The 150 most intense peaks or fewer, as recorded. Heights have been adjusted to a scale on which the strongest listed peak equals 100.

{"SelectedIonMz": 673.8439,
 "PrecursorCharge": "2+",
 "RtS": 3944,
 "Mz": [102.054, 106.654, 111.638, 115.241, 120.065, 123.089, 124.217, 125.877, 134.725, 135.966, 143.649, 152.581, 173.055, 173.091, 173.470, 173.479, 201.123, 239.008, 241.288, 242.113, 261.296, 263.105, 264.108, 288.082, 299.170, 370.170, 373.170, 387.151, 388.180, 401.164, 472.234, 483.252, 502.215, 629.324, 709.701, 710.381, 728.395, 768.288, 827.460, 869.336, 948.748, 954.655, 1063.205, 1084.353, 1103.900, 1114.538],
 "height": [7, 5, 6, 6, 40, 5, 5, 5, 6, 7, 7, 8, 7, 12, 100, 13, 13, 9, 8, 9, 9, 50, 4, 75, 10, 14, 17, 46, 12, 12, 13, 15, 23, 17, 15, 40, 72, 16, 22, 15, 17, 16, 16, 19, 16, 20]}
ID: TASAGIQVVGDDLT
Estimated probability: 99%
Next best: none
Molecular formula: C56H95N15O23
Precursor error: +0.5 ppm
Bond coverage: 7 of 13
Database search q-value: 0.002
Source protein: Alpha-enolase (ENO1, P06733)
Taxon: Homo sapiens
Observed mass: 1345.673 Da
Order not shown by the fragments: T1-A2, S3-G5, I6-Q7, G10-D12
Peak labels: y1 120.065; b2 173.091; b5 388.180; b7 629.324; b8 728.395; b9 827.460; b12 1114.538; y1-H2O 102.054; y5-H2O 502.215; b3-H2O 242.113; b5-H2O 370.170; b6-H2O 483.252; b8-H2O 710.381; internal-GDD 288.082; internal-GIQ 299.170; internal-VGDD 387.151; internal-GDDL 401.164

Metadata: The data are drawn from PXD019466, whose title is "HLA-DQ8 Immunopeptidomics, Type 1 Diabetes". This sample is of Homo sapiens origin. Experimental condition: material: B lymphoblastoid cells (EBV-transformed), HLA-DQ8 immunopurified peptides; extract: anti-HLA-DQ immunoaffinity, acid elution. The peptides were measured without protease digestion. Tandem mass spectra were obtained on Orbitrap Fusion.